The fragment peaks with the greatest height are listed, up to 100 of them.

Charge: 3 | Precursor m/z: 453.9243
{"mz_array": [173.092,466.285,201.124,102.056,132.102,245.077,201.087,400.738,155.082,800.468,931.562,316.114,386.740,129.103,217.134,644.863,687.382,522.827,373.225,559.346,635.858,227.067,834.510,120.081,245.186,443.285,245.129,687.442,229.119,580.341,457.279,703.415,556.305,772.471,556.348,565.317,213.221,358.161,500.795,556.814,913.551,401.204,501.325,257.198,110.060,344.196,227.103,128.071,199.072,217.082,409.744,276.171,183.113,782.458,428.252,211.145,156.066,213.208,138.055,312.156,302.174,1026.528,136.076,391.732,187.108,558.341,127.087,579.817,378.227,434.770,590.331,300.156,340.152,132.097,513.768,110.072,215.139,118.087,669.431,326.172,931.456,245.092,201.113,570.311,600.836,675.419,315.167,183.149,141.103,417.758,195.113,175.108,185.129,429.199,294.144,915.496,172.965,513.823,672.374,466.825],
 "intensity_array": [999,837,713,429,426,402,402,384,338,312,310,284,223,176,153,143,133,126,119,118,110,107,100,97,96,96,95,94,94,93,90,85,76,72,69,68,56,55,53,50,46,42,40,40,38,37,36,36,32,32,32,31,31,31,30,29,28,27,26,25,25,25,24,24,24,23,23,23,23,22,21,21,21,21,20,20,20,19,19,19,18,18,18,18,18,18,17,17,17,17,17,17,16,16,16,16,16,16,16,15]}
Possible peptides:
  AEDLPFKKGEIL (99%)
Formula: C63H102N14O19
Calculated monoisotopic mass: 1358.7446 Da
Intensity explained: 70%
Backbone bonds with an ion: 9 of 11
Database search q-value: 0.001
Protein's organism: Homo sapiens
Residues whose order the peaks leave open: K8-E10
Assigned peaks: 102.056 immonium E; 120.081 immonium F; 132.102 y1; 173.092 a2; 183.149 int LP-CO; 201.087 b2; 201.124 int DL-CO; 211.145 int LP; 217.082 int ED-CO; 217.134 int PF-CO; 227.067 int ED-H2O; 229.119 int DL; 245.077 int ED; 245.129 int PF; 245.186 y2; 257.198 int KK; 276.171 int FK; 300.156 int GEI; 315.167 int KGE; 316.114 b3; 326.172 int DLP; 340.152 int EDL-H2O; 358.161 int EDL; 373.225 int PFK; 401.204 a4; 417.758 y7(2+); 428.252 int KGEI; 429.199 b4; 457.279 y8-H2O(2+); 466.285 y8(2+); 513.823 y9-H2O(2+); 522.827 y9(2+); 558.341 int PFKKG; 559.346 y5; 580.341 y10(2+); 635.858 y11-H2O(2+); 644.863 y11(2+); 669.431 y6-H2O; 687.382 int PFKKGE; 687.442 y6; 834.510 y7; 913.551 y8-H2O; 931.562 y8

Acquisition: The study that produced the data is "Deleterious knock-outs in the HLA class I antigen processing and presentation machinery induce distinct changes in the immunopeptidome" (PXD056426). The biological source of the sample is Homo sapiens. Recorded for this sample: strain: HAP1; material: cultured cells; extract: HLA class I immunopeptides (W6/32 immunoprecipitation). Note that the peptides were measured with no protease digestion. Tandem mass spectra were obtained on Q Exactive HF by means of HCD fragmentation.